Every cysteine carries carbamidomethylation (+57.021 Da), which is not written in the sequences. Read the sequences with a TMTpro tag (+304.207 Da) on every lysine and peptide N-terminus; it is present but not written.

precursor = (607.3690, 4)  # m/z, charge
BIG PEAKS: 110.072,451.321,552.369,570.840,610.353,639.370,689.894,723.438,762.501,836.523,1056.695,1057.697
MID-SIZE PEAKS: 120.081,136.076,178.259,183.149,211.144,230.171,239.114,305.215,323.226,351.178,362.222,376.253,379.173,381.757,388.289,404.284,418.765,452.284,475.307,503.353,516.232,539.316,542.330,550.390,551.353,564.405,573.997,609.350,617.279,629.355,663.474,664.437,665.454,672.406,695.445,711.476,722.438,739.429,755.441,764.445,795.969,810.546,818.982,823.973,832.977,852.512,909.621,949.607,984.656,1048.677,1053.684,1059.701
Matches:
1. AYAILLVTHGPSHPITK [99%]
Mods: only the fixed ones | Theoretical neutral mass: 2425.4342 Da | Precursor error: +5.2 ppm | Bonds covered: 15 of 16 | Source protein: Histone-lysine N-methyltransferase Smyd1 (Smyd1, P97443) | Residues: 419-435 | Taxon: Mus musculus | Observed mass: 2425.447 Da | Stretches of unproven order: P11-S12
Marked peaks:
110.072 immonium H
136.076 immonium Y
183.149 int(PI-28)
211.144 int(PI)
239.114 int(TH)
305.215 intact tag
376.253 b1
379.173 int(HGPS)
381.757 y4(2+)
451.321 y1
539.316 b2
542.330 y7(2+)
552.369 y2
570.840 y8(2+)
610.353 b3
639.370 y9(2+)
665.454 y3
672.406 b10(2+)
689.894 y10(2+)
695.445 a4
723.438 b4
739.429 y11(2+)
755.441 b12-18(2+)
762.501 y4
764.445 b12(2+)
795.969 y12(2+)
823.973 b13-18(2+)
832.977 b13(2+)
836.523 b5
852.512 y13(2+)
949.607 b6
1048.677 b7

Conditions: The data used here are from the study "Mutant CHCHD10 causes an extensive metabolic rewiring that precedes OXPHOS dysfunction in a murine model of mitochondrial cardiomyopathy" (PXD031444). The biological source of the sample is Mus musculus. The digest was prepared with trypsin. Mass spectrometer Orbitrap Fusion Lumos, fragmentation HCD.